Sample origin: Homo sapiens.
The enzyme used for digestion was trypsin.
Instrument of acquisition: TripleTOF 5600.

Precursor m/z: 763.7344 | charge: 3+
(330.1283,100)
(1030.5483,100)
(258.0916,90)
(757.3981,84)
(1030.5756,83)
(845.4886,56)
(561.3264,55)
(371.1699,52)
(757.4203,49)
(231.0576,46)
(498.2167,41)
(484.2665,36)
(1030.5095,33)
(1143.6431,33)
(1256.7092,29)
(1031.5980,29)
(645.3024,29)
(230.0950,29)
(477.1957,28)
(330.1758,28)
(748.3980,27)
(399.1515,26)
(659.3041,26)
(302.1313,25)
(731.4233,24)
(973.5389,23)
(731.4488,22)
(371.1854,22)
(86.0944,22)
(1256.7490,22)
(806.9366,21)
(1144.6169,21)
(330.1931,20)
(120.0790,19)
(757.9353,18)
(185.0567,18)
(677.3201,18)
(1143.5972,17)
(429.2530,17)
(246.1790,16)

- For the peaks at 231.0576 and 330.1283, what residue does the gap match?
  Gap 99.0707: valine (V), residue mass 99.0684.

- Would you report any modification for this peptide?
  Yes - carbamidomethylation on C9.

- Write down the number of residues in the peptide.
  A total of 21 residues.

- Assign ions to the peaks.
  86.0944: imm L/I, 120.0790: imm F, 230.0950: internal PC[+57.0215]-CO, 231.0576: b2, 246.1790: y2, 258.0916: internal PC[+57.0215], 302.1313: a3, 330.1283: b3, 477.1957: b4, 561.3264: y5, 659.3041: b6-H2O, 677.3201: b6, 731.4233: y7, 748.3980: y14-H2O++, 757.3981: y14++, 806.9366: y15++, 845.4886: y8, 973.5389: y9, 1030.5483: y10, 1143.6431: y11, 1256.7092: y12

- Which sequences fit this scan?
    DDVFLSVPC[+57.0215]ILGQNGISDLVK [99%]

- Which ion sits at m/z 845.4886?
  The ion y8 gives the peak at m/z 845.4886; it corresponds to the last 8 residues (NGISDLVK), charge 1+.

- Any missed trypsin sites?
  Count: 0.

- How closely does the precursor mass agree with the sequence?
  The computed m/z is 763.7314; the error is therefore +4.0 ppm.

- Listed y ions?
  y2, y5, y7, y8, y9, y10, y11, y12, y14 and y15.